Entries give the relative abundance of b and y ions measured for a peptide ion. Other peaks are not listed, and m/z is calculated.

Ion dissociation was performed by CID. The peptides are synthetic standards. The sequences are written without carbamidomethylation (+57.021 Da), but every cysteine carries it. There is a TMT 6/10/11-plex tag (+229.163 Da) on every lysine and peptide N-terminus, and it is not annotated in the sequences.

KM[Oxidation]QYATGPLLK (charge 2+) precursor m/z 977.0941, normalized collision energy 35
376.2757 : 999 = y1
587.4281 : 999 = b1
756.5181 : 999 = y5
857.5658 : 999 = y6
1577.9126 : 999 = b10

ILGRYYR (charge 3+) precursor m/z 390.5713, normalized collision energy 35
175.1190 : 272 = y1
251.1264 : 78 = y3^2
329.1770 : 52 = y4^2
335.2341 : 921 = b4^2
338.1823 : 337 = y2
343.2543 : 700 = b1
357.6877 : 52 = y5^2
414.2298 : 298 = y6^2
416.7657 : 285 = b5^2
456.3383 : 311 = b2
498.2974 : 999 = b6^2
501.2456 : 714 = y3
513.3598 : 246 = b3

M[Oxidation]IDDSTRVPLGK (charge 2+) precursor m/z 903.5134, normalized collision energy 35
376.2757 : 147 = y1
377.2056 : 29 = b1
433.2972 : 15 = y2
543.8453 : 485 = y8^2
546.3813 : 44 = y3
601.3588 : 441 = y9^2
605.3166 : 294 = b3
643.4340 : 514 = y4
658.8722 : 59 = y10^2
687.3685 : 59 = b10^2
715.4142 : 29 = y11^2
720.3436 : 411 = b4
742.5024 : 132 = y5
807.3756 : 44 = b5
898.6036 : 44 = y6
908.4233 : 29 = b6
1064.5244 : 44 = b7
1086.6832 : 999 = y8
1163.5928 : 250 = b8
1201.7102 : 573 = y9
1373.7296 : 103 = b10
1429.8212 : 59 = y11
1430.7511 : 103 = b11

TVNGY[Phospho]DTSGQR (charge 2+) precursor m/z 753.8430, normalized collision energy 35
303.1775 : 50 = y2
331.2179 : 150 = b1
332.1565 : 20 = y6^2
360.1990 : 90 = y3
430.2863 : 220 = b2
447.2310 : 110 = y4
539.2035 : 20 = y9^2
544.3292 : 170 = b3
548.2787 : 999 = y5
588.7377 : 100 = y10^2
601.3507 : 50 = b4
663.3057 : 60 = y6
844.3804 : 50 = b5
906.3353 : 40 = y7
959.4073 : 869 = b6
963.3568 : 190 = y8
1060.4550 : 120 = b7
1077.3997 : 250 = y9
1147.4871 : 50 = b8
1176.4681 : 130 = y10
1204.5084 : 50 = b9
1332.5670 : 180 = b10

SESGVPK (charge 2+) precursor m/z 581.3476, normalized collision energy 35
317.2022 : 80 = b1
376.2757 : 110 = y1
446.2448 : 200 = b2
473.3285 : 999 = y2
533.2769 : 120 = b3
590.2983 : 230 = b4
629.4184 : 90 = y4
689.3668 : 609 = b5
716.4504 : 230 = y5
786.4195 : 30 = b6
845.4930 : 80 = y6